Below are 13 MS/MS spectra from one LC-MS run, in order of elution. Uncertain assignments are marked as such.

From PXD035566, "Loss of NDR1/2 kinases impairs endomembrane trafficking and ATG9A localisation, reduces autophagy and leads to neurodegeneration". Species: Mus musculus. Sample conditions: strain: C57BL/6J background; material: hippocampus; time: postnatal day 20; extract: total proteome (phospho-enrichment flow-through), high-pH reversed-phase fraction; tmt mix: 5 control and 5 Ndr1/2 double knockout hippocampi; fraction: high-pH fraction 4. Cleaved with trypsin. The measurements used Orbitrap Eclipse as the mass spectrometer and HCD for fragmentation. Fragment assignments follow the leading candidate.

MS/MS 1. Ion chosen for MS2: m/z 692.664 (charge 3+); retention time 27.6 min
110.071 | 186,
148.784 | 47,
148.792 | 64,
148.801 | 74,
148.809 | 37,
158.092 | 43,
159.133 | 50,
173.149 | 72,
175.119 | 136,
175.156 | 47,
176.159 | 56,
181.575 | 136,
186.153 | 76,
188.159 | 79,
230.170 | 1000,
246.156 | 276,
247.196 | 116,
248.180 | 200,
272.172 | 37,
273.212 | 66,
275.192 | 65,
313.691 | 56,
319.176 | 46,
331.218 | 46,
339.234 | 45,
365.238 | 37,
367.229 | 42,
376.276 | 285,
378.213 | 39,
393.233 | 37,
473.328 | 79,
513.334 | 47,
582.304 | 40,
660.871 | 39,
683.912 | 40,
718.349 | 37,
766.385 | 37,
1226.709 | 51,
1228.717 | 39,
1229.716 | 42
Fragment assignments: 175.119 y1 +R, 246.156 y2 +A, 718.349 y7, 158.092 y1-NH3, 319.176 b3-NH3++, 766.385 b4-NH3, 110.071 imm H, 230.170 cleaved tag
Top candidate: [+229.1629]-MRHEAPMQM[+15.9949]ASAQDAR picked at isotope +1 [unlikely, 25%]; else [+229.1629]-MRHEAPM[+15.9949]QMASAQDAR picked at isotope +1 [unlikely, 20%]; else [+229.1629]-M[+15.9949]RHEAPMQMASAQDAR picked at isotope +1 [unlikely, 10%]; else something else [possible, 45%]
Same sequence; the site is what is uncertain.

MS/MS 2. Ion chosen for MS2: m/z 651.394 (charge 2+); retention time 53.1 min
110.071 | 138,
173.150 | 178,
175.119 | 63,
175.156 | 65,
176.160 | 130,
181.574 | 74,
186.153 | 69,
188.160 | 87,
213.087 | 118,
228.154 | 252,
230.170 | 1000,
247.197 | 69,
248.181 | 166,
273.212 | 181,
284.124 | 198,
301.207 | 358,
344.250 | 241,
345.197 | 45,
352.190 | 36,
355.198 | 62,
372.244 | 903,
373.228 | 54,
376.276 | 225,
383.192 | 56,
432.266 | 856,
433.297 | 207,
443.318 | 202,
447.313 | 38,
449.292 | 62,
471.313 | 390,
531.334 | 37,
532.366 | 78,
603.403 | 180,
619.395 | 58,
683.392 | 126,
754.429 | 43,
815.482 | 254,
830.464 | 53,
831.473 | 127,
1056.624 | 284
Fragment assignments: no ion series assigned
Top candidate: no confident match

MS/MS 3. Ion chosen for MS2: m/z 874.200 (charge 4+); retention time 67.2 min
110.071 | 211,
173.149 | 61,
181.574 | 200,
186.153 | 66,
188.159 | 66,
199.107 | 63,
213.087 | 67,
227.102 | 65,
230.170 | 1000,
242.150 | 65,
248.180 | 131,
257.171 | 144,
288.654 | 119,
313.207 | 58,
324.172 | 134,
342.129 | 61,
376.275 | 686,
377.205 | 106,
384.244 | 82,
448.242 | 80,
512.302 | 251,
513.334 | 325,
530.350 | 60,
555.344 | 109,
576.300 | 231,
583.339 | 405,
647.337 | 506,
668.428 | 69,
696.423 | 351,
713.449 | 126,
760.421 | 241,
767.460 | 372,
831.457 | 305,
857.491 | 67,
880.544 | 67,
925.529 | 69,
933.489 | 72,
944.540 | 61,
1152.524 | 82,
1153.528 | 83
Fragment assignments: 376.275 y1 +K[+229.1629], 513.334 y2 +H, 257.171 y2++, 713.449 y4 +SL, 925.529 y6 +PD, 377.205 b1 +[+229.1629]-M[+15.9949], 448.242 b2 +A, 576.300 b3 +Q, 647.337 b4 +A, 760.421 b5 +L, 831.457 b6 +A, 944.540 b7 +L, 696.423 y4-NH3, 384.244 b2-CH4SO, 512.302 b3-CH4SO, 583.339 b4-CH4SO, 767.460 b6-CH4SO, 880.544 b7-CH4SO, 199.107 int. TP, 213.087 int. PD, 227.102 int. PE, 242.150 int. LQ, 342.129 int. PED, 110.071 imm H, 230.170 cleaved tag
Top candidate: [+229.1629]-M[+15.9949]AQALALQAGSPEDGAPPRGSESTPDSLHK[+229.1629] picked at isotope +1 [probable, 90%]
Monoisotopic mass: 3491.7720 Da
Residues whose order the peaks leave open: Q8-T24, P25-D26, S27-L28

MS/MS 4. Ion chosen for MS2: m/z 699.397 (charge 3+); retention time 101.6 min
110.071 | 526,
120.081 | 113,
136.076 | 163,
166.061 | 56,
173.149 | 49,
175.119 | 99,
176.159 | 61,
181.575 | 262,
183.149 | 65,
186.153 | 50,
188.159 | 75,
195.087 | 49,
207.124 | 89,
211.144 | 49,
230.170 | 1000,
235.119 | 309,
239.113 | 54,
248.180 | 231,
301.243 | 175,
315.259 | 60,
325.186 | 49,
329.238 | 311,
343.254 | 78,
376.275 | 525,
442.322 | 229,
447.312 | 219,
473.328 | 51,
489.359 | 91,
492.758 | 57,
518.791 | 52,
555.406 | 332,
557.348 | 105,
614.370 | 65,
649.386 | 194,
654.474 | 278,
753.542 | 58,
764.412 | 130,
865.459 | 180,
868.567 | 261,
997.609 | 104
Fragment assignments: 376.275 y1 +K[+229.1629], 447.312 y2 +A, 649.386 y3 +W[+15.9949], 764.412 y4 +D, 865.459 y5 +T, 329.238 b1 +[+229.1629]-V, 442.322 b2 +L, 555.406 b3 +L, 654.474 b4 +V, 753.542 b5 +V, 868.567 b6 +D, 997.609 b7 +E, 492.758 y6-H2O++, 301.243 a1, 207.124 int. PH-CO, 235.119 int. PH, 239.113 int. HT, 110.071 imm H, 230.170 cleaved tag
Top candidate: [+229.1629]-VLLVVDEPHTDW[+15.9949]AK[+229.1629] [likely, 75%]; else something else [unlikely, 25%]

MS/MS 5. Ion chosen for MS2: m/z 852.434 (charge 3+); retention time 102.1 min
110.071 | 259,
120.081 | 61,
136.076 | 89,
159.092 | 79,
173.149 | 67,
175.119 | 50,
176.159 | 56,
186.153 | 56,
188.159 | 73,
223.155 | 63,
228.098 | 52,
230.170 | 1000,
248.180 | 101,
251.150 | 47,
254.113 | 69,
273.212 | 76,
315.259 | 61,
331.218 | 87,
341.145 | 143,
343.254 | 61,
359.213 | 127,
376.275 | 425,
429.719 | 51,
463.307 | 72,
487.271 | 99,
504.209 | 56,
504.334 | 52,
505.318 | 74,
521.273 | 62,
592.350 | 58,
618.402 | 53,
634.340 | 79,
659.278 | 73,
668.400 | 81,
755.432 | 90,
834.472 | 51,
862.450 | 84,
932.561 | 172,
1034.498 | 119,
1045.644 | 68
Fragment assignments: 376.275 y1 +K[+229.1629], 463.307 y2 +S, 592.350 y3 +E, 359.213 b1 +[+229.1629]-E, 487.271 b2 +Q, 634.340 b3 +F, 862.450 b5 +LD, 1034.498 b7 +GD, 223.155 y2-H2O++, 331.218 a1, 120.081 imm F, 159.092 imm W, 230.170 cleaved tag
Top candidate: [+229.1629]-EQFLDGDAWTNRW[+15.9949]VESK[+229.1629] [unlikely, 35%]; else [+229.1629]-EQFLDGDAW[+15.9949]TNRWVESK[+229.1629] [unlikely, 35%]; else something else [unlikely, 30%]
Same sequence; the site is what is uncertain.

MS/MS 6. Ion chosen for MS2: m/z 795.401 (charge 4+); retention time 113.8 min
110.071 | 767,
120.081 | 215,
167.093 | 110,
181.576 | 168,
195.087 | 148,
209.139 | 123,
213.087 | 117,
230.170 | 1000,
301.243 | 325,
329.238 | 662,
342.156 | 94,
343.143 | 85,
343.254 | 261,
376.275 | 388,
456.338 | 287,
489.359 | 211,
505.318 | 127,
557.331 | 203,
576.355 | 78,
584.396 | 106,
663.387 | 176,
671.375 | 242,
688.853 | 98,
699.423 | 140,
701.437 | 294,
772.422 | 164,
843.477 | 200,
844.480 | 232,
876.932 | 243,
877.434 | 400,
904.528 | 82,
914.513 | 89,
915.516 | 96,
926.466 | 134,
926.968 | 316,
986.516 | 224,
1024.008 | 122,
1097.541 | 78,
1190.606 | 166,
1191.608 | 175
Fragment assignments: 376.275 y1 +K[+229.1629], 505.318 y2 +E, 576.355 y3 +A, 663.387 y4 +S, 904.528 y6 +LQ, 876.932 y12++, 926.466 y13++ +V, 329.238 b1 +[+229.1629]-V, 557.331 b3 +PM, 671.375 b4 +N, 772.422 b5 +T, 986.516 b7 +VD, 1190.606 b9 +FG, 688.853 y9-NH3++, 301.243 a1, 167.093 int. GH-CO, 195.087 int. GH, 342.156 int. FGH, 343.143 int. PMN, 110.071 imm H, 120.081 imm F, 230.170 cleaved tag, 877.434 y12++ 13C, 1191.608 b9 13C
Top candidate: [+229.1629]-VPMNTVDFGHVTEEW[+31.9898]RDLQSAEK[+229.1629] [likely, 80%]; else something else [unlikely, 20%]

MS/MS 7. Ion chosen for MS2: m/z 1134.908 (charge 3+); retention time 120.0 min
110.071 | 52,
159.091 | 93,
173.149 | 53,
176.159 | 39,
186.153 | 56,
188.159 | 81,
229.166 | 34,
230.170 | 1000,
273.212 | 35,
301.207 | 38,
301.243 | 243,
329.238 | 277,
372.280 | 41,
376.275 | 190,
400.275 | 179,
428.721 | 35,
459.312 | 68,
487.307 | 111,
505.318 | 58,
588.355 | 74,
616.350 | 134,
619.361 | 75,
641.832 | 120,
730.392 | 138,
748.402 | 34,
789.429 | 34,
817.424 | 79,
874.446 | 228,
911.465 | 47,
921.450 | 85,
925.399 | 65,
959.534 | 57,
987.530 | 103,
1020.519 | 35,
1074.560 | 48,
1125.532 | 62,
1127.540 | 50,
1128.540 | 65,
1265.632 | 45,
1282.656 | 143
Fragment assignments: 376.275 y1 +K[+229.1629], 505.318 y2 +E, 619.361 y3 +N, 748.402 y4 +E, 911.465 y5 +Y, 1282.656 y9, 641.832 y9++, 329.238 b1 +[+229.1629]-V, 400.275 b2 +A, 487.307 b3 +S, 616.350 b4 +E, 730.392 b5 +N, 817.424 b6 +S, 874.446 b7 +G, 987.530 b8 +L, 1074.560 b9 +S, 1265.632 y9-NH3, 301.243 a1, 372.280 a2, 459.312 a3, 588.355 a4, 789.429 a6, 959.534 a8, 159.091 imm W, 230.170 cleaved tag
Top candidate: [+229.1629]-VASENSGLSTC[+57.0215]TVGLWIDAGSRYENEK[+229.1629] picked at isotope +1 [confident, 99%]
Monoisotopic mass: 3400.6975 Da
Residues whose order the peaks leave open: T10-D18, A19-R22

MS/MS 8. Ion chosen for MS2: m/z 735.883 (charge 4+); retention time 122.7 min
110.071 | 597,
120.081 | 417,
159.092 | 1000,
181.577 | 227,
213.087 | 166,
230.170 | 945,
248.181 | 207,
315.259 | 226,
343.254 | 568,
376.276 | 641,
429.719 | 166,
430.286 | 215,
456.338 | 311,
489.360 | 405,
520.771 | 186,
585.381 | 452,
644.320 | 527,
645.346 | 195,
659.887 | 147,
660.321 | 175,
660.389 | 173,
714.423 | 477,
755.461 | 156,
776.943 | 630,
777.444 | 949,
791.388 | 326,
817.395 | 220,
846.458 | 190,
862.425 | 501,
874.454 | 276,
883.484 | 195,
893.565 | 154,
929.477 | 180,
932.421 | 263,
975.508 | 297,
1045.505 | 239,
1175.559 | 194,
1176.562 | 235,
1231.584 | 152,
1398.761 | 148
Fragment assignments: 376.276 y1 +K[+229.1629], 489.360 y2 +L, 893.565 y6, 659.887 y10++, 776.943 y12++ +PH, 343.254 b1 +[+229.1629]-L, 456.338 b2 +L, 585.381 b3 +E, 714.423 b4 +E, 874.454 b5 +C[+57.0215], 1175.559 b7 +WD, 315.259 a1, 846.458 a5, 213.087 int. DP, 660.321 int. PDPHGR, 110.071 imm H, 120.081 imm F, 159.092 imm W, 230.170 cleaved tag, 660.389 y10++ 13C, 777.444 y12++ 13C, 1176.562 b7 13C
Top candidate: [+229.1629]-LLEEC[+57.0215]WDPDPHGRPDFGSILK[+229.1629] picked at isotope +1 [confident, 99%]
Monoisotopic mass: 2938.5053 Da
Residues whose order the peaks leave open: W6-D7, P8-D9, P10-H11, G12-D15, F16-I19

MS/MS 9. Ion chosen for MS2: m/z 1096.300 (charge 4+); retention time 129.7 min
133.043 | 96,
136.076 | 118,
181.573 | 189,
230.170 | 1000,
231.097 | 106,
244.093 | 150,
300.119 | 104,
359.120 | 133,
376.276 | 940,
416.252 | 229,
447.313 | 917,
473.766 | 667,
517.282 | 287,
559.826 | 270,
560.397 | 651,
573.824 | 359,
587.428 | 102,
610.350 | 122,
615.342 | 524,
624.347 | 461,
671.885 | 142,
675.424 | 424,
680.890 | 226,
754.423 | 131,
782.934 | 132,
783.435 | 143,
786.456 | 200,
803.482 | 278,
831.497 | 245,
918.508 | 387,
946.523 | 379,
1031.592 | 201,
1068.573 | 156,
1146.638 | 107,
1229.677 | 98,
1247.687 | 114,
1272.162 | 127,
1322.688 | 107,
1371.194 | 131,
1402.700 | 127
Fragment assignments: 376.276 y1 +K[+229.1629], 447.313 y2 +A, 560.397 y3 +L, 675.424 y4 +D, 803.482 y5 +Q, 918.508 y6 +D, 1031.592 y7 +L, 587.428 b1 +[+229.1629]-K[+229.1629], 831.497 b3 +ED, 416.252 b3++, 946.523 b4 +D, 473.766 b4++, 517.282 b5++ +S, 1146.638 b6 +L, 573.824 b6++, 1247.687 b7 +T, 624.347 b7++, 680.890 b8++ +I, 754.423 b9++ +F, 782.934 b10++ +G, 786.456 y5-NH3, 1229.677 b7-H2O, 615.342 b7-H2O++, 671.885 b8-H2O++, 231.097 int. TE, 244.093 int. DQ, 359.120 int. DQD, 133.043 imm C(cam), 136.076 imm Y, 230.170 cleaved tag, 783.435 b10++ 13C
Top candidate: [+229.1629]-K[+229.1629]EDDSLTIFGVAERDQGSYTC[+57.0215]MASTELDQDLAK[+229.1629] picked at isotope +1 [confident, 99%]
Monoisotopic mass: 4380.1710 Da
Residues whose order the peaks leave open: E2-D3, V11-E26

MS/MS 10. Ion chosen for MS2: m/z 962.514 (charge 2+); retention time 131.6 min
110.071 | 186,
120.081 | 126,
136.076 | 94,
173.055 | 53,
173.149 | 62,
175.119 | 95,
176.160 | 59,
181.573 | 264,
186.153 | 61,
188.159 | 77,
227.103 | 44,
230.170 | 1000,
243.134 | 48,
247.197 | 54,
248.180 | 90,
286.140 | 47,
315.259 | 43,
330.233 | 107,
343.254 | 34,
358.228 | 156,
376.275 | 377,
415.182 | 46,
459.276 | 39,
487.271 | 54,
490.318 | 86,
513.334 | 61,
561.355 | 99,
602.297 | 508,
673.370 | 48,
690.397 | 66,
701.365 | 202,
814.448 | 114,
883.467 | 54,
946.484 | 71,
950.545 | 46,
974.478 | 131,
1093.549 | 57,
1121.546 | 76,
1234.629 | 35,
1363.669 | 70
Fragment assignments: 376.275 y1 +K[+229.1629], 490.318 y2 +N, 561.355 y3 +A, 690.397 y4 +E, 950.545 y6 +FL, 358.228 b1 +[+229.1629]-Q, 487.271 b2 +Q[+0.9840], 602.297 b3 +D, 701.365 b4 +V, 814.448 b5 +L, 974.478 b6 +C[+57.0215], 1121.546 b7 +F, 1234.629 b8 +L, 1363.669 b9 +E, 673.370 y4-NH3, 1093.549 y7-NH3, 330.233 a1, 459.276 a2, 946.484 a6, 243.134 int. LE, 120.081 imm F, 230.170 cleaved tag
Top candidate: [+229.1629]-QQ[+0.9840]DVLC[+57.0215]FLEANK[+229.1629] [confident, 98%]
Monoisotopic mass: 1923.0177 Da
Residues whose order the peaks leave open: none

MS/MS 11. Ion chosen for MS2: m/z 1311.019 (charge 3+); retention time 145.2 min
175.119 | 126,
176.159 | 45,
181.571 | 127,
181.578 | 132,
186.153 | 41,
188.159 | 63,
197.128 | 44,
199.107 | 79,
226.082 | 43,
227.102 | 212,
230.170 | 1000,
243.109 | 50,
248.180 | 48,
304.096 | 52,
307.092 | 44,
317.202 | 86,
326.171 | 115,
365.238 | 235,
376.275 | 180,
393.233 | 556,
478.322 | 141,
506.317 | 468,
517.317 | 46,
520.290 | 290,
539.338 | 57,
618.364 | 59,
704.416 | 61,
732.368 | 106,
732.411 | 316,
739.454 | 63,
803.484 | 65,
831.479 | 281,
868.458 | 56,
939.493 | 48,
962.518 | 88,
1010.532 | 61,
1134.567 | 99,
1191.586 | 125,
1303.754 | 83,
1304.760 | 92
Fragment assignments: 175.119 y1 +R, 520.290 y4 +MTI, 732.368 y6 +PD, 1303.754 y9 +ITK[+229.1629], 393.233 b1 +[+229.1629]-Y, 506.317 b2 +L, 732.411 b4 +PE, 831.479 b5 +V, 962.518 b6 +M, 1134.567 b8 +GD, 1191.586 b9 +G, 365.238 a1, 478.322 a2, 704.416 a4, 803.484 a5, 199.107 int. PE-CO, 227.102 int. PE, 243.109 int. NQ, 304.096 int. MGD, 326.171 int. PEV, 230.170 cleaved tag, 1304.760 y9 13C
Top candidate: [+229.1629]-YLPEVMGDGLANQINNPEVEVDITK[+229.1629]PDMTIR picked at isotope +1 [probable, 90%]
Monoisotopic mass: 3929.0320 Da
Residues whose order the peaks leave open: P3-E4, G7-D8, L10-D22, I23-K25, P26-D27, M28-I30

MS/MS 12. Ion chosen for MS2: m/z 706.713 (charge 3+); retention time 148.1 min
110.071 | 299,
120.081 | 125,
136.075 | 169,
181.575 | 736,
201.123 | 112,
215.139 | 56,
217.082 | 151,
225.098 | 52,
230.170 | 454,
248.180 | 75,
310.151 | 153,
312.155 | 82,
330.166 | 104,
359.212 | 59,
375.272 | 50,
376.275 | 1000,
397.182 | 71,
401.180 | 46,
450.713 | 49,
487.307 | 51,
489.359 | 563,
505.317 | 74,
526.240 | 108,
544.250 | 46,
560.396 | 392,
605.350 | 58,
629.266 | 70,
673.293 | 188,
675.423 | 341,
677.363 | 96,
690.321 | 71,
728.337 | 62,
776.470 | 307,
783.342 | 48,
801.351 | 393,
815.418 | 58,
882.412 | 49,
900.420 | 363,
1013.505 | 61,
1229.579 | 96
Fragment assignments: 376.275 y1 +K[+229.1629], 489.359 y2 +I, 560.396 y3 +A, 675.423 y4 +D, 776.470 y5 +T, 310.151 b3 +TAH, 397.182 b4 +S, 544.250 b5 +F, 673.293 b6 +E, 801.351 b7 +Q, 401.180 b7++, 900.420 b8 +V, 450.713 b8++, 1013.505 b9 +L, 1229.579 b11 +TD, 526.240 b5-H2O, 783.342 b7-H2O, 882.412 b8-H2O, 215.139 int. LT, 217.082 int. TD, 225.098 int. HS, 312.155 int. LTD-H2O, 330.166 int. LTD, 110.071 imm H, 120.081 imm F, 230.170 cleaved tag
Top candidate: TAHSFEQVLTDITDAIK[+229.1629] [confident, 99%]
Monoisotopic mass: 2117.1207 Da
Residues whose order the peaks leave open: T1-H3, T10-D11

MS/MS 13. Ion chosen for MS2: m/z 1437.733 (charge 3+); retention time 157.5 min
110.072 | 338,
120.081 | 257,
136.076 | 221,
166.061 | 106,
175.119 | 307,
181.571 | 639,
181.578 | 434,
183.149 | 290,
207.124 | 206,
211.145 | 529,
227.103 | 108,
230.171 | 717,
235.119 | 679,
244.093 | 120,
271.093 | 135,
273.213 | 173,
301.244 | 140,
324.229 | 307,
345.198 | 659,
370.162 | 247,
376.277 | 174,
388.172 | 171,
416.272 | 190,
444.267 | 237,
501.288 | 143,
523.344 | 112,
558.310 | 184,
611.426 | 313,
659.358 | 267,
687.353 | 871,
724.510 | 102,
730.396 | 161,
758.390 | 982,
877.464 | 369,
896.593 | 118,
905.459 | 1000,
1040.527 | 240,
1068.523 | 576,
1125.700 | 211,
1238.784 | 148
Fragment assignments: 175.119 y1 +R, 611.426 y5, 724.510 y6 +L, 896.593 y8 +AT, 1125.700 y11 +SAA, 1238.784 y12 +L, 345.198 b1 +[+229.1629]-D, 444.267 b2 +V, 501.288 b3 +G, 558.310 b4 +G, 687.353 b5 +E, 758.390 b6 +A, 905.459 b7 +F, 1068.523 b8 +Y, 416.272 a2, 659.358 a5, 730.396 a6, 877.464 a7, 1040.527 a8, 183.149 int. PL-CO, 207.124 int. PH-CO, 211.145 int. PL, 235.119 int. PH, 244.093 int. DQ, 324.229 int. PLL, 110.072 imm H, 120.081 imm F, 136.076 imm Y, 230.171 cleaved tag
Top candidate: [+229.1629]-DVGGEAFYPLLEDDQSNLPHSNSNNELSAAATLPLIIR picked at isotope +1 [probable, 85%]; else something else [unlikely, 15%]
Monoisotopic mass: 4309.1705 Da
Residues whose order the peaks leave open: P9-E26, S28-A30, A31-T32, P34-I37